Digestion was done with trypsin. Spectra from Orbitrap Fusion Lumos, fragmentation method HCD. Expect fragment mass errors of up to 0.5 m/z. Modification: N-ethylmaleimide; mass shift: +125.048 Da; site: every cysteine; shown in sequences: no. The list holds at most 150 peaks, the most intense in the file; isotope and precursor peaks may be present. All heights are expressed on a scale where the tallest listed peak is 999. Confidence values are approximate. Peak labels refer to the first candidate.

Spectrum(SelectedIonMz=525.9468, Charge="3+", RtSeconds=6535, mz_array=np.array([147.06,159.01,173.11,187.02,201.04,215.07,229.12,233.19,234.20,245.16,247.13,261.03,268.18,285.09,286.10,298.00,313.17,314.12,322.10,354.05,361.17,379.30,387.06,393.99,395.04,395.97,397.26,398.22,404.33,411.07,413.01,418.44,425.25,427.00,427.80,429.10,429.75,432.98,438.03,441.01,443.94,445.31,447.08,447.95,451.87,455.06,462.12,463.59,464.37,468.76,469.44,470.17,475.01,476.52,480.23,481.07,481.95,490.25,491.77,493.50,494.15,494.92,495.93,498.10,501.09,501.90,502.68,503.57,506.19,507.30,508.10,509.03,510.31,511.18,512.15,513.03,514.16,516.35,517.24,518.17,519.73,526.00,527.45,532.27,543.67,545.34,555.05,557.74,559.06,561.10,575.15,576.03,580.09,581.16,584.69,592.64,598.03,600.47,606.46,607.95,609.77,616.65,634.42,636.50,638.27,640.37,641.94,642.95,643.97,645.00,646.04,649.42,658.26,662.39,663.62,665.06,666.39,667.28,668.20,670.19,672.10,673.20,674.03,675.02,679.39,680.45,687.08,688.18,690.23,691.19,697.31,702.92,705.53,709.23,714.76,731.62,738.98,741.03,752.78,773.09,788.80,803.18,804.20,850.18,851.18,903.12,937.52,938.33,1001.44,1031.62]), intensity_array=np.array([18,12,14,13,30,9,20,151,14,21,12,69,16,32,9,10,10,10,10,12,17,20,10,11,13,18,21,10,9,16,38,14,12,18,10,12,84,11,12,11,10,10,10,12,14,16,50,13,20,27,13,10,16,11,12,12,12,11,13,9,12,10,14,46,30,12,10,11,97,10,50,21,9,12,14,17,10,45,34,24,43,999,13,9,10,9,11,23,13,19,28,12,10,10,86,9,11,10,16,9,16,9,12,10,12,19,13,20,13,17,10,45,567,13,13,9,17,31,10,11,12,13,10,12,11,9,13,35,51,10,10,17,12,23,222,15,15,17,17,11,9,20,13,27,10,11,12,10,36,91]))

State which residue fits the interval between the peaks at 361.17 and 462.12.
Spacing 100.95 -> threonine (T), residue mass 101.05.

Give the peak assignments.
y1 +K (147.06) | y3 +TL (361.17) | y4 +T (462.12) | y5 +L (575.15) | y6 +D (690.23) | y8 +CI (1031.62) | y9^2+ +H (584.69) | y10^2+ +F (658.26) | y11^2+ +L (714.76) | b2 +FL (261.03) | b7 (1001.44) | a2 (233.19) | y5 M+1 (576.03) | y6 M+1 (691.19)

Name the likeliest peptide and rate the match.
FLFHCIDLTTLK 0.99

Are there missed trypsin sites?
None present.

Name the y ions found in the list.
y1, y3, y4, y5, y6, y8, y9, y10 and y11.